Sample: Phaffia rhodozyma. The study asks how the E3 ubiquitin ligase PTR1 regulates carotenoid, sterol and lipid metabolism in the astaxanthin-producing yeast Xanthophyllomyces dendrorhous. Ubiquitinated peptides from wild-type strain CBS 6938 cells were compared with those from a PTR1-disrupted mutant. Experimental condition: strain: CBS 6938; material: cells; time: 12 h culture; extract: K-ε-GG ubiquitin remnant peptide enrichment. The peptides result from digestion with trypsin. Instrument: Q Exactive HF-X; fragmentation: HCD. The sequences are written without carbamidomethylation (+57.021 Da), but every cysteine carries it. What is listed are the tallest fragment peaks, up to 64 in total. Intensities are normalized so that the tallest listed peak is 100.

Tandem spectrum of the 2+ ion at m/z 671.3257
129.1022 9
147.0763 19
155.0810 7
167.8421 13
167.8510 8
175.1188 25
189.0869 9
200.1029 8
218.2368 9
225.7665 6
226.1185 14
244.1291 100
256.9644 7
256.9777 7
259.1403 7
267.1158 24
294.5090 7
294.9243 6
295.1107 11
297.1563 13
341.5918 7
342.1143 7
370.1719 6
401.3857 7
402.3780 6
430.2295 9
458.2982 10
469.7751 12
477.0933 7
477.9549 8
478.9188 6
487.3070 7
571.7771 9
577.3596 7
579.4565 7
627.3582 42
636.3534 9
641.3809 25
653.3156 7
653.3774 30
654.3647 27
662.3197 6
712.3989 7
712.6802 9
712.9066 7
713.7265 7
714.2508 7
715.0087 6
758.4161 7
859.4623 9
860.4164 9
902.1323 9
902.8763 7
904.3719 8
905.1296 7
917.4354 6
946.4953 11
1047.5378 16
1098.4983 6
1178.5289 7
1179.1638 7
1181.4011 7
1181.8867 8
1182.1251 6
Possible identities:
1) MYTSTTEQRPK, probability 90%
Formula: C56H92N16O20S
Monoisotopic mass: 1340.6395 Da
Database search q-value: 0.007
Protein: Hydroxymethylglutaryl-CoA synthase (HMGS, A0A0F7SNN4)
Neutral mass: 1340.637 Da
Residues whose order the peaks leave open: M1-Y2, T6-R9, P10-K11
Peaks accounted for:
758.4161 → y_6
859.4623 → y_7
430.2295 → y_7++
946.4953 → y_8
1047.5378 → y_9
295.1107 → b_2
1098.4983 → b_9
129.1022 → y_1-H2O
267.1158 → a_2
662.3197 → p-H2O++